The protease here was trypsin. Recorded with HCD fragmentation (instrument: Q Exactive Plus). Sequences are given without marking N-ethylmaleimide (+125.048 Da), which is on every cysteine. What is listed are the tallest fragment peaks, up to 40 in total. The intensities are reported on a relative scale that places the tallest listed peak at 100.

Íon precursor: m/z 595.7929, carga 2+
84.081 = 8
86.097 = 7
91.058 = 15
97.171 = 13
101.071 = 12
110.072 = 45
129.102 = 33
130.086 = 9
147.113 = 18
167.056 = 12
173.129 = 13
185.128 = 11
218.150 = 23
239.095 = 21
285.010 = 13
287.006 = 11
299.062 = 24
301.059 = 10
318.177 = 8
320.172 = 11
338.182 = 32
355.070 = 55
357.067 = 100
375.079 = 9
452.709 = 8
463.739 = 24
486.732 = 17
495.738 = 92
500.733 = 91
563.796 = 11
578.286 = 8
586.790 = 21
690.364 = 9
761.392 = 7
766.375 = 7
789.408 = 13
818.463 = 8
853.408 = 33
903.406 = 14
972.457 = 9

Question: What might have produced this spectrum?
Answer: SLHSSTM(ox)IGNK, firm

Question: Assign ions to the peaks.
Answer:
- y9++, 495.738
- imm. H, 110.072
- y8, 853.408
- y1-H2O, 129.102
- b3, 338.182
- y9-CH4SO++, 463.739
- precursor-H2O++, 586.790
- y1, 147.113
- y9-H2O++, 486.732
- a2, 173.129
- y8-CH4SO, 789.408
- b3-H2O, 320.172
- precursor-CH4SO++, 563.796
- y9-H2O, 972.457
- y1-NH3, 130.086
- y3, 318.177
- imm. K-NH3, 84.081
- imm. L/I, 86.097
- y7, 766.375

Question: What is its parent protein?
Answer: Host cell factor (Hcf, Q9V4C8), residues 298 to 308.